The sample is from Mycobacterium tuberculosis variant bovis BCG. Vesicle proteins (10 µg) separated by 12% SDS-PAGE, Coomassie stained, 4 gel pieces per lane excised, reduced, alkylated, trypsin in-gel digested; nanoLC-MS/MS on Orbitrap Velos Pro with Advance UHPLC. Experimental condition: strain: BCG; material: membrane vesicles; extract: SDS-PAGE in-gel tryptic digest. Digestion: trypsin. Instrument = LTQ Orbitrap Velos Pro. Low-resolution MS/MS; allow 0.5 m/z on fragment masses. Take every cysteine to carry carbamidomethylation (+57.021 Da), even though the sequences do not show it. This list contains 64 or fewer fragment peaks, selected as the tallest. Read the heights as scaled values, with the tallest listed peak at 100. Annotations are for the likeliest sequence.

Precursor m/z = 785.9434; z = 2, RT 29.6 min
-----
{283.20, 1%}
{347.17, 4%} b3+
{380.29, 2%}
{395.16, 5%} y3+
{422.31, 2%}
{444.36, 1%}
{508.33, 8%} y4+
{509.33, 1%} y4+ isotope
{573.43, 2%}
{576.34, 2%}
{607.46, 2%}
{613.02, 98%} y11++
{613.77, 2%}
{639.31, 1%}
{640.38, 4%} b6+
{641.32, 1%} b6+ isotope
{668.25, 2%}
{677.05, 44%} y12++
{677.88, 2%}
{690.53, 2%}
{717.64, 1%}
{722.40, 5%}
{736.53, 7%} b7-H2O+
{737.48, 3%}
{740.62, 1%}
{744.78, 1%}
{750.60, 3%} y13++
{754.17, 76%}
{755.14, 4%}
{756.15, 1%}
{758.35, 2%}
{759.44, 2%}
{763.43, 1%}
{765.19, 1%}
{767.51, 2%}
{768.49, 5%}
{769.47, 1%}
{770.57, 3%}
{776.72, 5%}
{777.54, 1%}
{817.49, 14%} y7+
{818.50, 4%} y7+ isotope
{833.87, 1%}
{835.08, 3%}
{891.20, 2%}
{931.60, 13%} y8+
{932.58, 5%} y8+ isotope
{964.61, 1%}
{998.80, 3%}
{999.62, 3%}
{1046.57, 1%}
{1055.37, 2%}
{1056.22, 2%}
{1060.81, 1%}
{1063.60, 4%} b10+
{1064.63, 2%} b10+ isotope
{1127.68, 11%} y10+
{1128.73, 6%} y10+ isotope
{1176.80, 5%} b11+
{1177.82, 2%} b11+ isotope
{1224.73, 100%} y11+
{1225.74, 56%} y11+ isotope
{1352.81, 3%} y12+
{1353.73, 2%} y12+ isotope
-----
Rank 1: AM[+15.9949]KPPVNPLVIGYR
Probability correct: 0.99
Elemental formula: C72H119N19O18S; Cleavages seen: 8 of 13; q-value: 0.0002; Source protein: Galactofuranosyltransferase GlfT2 (glfT2, O53585); Location: 511-524; Measured neutral mass: 1569.872 Da